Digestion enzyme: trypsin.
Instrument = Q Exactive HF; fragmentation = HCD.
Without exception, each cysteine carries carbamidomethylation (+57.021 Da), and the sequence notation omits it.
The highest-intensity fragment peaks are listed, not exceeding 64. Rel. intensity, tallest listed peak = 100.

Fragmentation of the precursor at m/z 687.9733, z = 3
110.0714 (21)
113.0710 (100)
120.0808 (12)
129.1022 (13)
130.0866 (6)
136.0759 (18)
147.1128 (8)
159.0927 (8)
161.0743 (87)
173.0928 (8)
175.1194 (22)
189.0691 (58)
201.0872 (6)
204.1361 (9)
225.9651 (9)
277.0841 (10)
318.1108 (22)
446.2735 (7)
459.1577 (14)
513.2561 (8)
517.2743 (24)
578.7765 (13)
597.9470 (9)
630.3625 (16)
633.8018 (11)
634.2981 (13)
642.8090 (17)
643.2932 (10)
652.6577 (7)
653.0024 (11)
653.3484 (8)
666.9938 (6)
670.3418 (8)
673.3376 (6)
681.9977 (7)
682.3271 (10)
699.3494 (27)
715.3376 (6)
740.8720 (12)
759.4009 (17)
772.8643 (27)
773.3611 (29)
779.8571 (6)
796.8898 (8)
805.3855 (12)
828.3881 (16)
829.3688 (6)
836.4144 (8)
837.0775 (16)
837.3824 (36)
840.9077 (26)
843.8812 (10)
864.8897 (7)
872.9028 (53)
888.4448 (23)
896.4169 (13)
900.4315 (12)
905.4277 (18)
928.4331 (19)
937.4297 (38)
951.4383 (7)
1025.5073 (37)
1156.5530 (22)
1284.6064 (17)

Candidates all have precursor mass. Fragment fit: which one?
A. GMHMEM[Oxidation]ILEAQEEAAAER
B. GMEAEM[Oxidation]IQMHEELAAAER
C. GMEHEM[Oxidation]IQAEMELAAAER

Which one? B, GMEAEM[Oxidation]IQMHEELAAAER.

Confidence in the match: 0.99
Marked peaks:
immonium H: 110.07
a2+: 161.07
EA-CO internal: 173.09
y1+: 175.12
b2+: 189.07
EA internal: 201.09
EM[Oxidation] internal: 277.08
b3+: 318.11
y9++: 513.26
y5+: 517.27
y10++: 578.78
y6+: 630.36
y11-H2O++: 633.80
y11-NH3++: 634.30
y11++: 642.81
y12++: 699.35
y13-CH4SO++: 740.87
y7+: 759.40
y13++: 772.86
y13++ isotope: 773.36
y14-CH4SO++: 805.39
y14-H2O++: 828.39
y14++: 837.38
y15-CH4SO++: 840.91
y15++: 872.90
y8+: 888.44
y16-CH4SO++: 905.43
y16-H2O++: 928.43
y16++: 937.43
y9+: 1025.51
y10+: 1156.55
y11+: 1284.61